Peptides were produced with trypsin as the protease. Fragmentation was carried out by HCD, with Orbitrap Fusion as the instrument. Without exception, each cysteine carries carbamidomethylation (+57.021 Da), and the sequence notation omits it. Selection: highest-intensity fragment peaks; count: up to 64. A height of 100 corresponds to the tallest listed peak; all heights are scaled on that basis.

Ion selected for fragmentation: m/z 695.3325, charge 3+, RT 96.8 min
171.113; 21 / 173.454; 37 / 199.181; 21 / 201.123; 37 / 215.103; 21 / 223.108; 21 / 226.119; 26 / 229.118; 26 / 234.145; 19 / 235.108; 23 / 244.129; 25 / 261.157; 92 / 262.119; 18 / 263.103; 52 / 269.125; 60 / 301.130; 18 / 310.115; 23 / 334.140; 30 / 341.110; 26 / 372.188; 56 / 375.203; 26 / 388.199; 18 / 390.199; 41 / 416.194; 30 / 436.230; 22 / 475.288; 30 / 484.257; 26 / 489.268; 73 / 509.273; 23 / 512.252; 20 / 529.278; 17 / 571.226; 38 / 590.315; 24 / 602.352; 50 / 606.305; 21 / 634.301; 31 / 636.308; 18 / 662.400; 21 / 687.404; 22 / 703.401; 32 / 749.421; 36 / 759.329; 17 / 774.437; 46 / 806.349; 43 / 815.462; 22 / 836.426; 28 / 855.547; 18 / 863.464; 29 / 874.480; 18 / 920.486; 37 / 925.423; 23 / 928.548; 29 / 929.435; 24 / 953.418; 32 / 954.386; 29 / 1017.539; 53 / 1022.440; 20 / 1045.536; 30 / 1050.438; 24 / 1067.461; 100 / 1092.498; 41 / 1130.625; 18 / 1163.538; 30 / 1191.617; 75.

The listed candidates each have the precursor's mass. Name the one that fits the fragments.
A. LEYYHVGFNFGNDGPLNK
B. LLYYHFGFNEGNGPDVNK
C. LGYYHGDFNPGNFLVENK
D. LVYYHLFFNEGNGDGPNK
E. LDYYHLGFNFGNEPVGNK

Option C.

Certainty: near certain
Peak identities:
* 261.157 = y2
* 390.199 = y3
* 489.268 = y4
* 602.352 = y5
* 749.421 = y6
* 863.464 = y7
* 920.486 = y8
* 1017.539 = y9
* 509.273 = y9++
* 171.113 = b2
* 634.301 = b5
* 806.349 = b7
* 953.418 = b8
* 1067.461 = b9
* 244.129 = y2-NH3
* 372.188 = y3-H2O
* 1050.438 = b9-NH3
* 606.305 = a5
* 925.423 = a8
* 269.125 = internal NPG
* 310.115 = internal HGD
* 375.203 = internal NFL
* 416.194 = internal FNPG
* 529.278 = internal PGNFL